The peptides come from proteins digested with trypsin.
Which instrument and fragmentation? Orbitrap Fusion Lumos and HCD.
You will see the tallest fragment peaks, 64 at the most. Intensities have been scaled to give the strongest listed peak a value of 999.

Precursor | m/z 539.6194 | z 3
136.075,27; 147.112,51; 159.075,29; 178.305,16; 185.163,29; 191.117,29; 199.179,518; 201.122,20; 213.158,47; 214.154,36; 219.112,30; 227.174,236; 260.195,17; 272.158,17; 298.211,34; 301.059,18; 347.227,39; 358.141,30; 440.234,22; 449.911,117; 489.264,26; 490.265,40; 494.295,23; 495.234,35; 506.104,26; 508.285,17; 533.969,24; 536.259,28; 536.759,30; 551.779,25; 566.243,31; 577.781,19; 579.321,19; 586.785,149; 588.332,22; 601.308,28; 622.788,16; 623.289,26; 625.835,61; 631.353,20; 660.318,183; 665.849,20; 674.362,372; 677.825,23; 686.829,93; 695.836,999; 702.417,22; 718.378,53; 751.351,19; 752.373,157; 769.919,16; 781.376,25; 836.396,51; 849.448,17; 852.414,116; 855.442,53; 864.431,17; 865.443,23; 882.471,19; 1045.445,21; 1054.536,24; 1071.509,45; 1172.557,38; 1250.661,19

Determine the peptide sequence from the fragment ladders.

The precursor ion (m/z 539.6194, charge 3+) has a neutral mass of 1615.836 Da.

y ions, from the C-terminus, starting at water plus a proton (19.018):
y1 147.112: +128.094 = K
y2 260.195: +113.083 = L/I
y3 347.227: +87.032 = S
y4 494.295: +147.068 = F
y5 631.353: +137.058 = H
y6 718.378: +87.025 = S
y7 855.442: +137.064 = H
y9 1071.509: +216.067 = perhaps D + T, or E + S (order unknown)
y10 1172.557: +101.048 = T
The last y ion falls 444.29 short of MH+, which corresponds to a gap of unknown composition

b series, read from the N-terminus, starting from a proton (1.007):
b2 227.174: +226.167 = maybe L/I + L/I
b3 298.211: +71.037 = A

Given the precursor mass, the b ion at 298.211 and the y ion at 1172.557 break bonds that are 147.08 apart: F

From these steps alone: (226.167 Da)AFT(216.067 Da)HSHFSLK. L stands for leucine or isoleucine, which have the same mass.

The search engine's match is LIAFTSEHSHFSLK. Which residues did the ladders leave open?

LI accounts for the 226.167 gap (calc. 226.168).
SE accounts for the 216.067 gap (calc. 216.075).
The peptide's calculated mass is 1615.836 Da.

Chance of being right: 99%
Annotation:
- 147.112: y1
- 191.117: int(AF-CO)
- 199.179: a2
- 201.122: int(SL)
- 219.112: int(AF)
- 227.174: b2
- 260.195: y2
- 298.211: b3
- 347.227: y3
- 494.295: y4
- 536.259: y9²⁺
- 536.759: y9²⁺ 13C
- 577.781: y10-H2O²⁺
- 586.785: y10²⁺
- 631.353: y5
- 660.318: y11²⁺
- 686.829: y12-H2O²⁺
- 695.836: y12²⁺
- 718.378: y6
- 752.373: y13²⁺
- 855.442: y7
- 1071.509: y9
- 1172.557: y10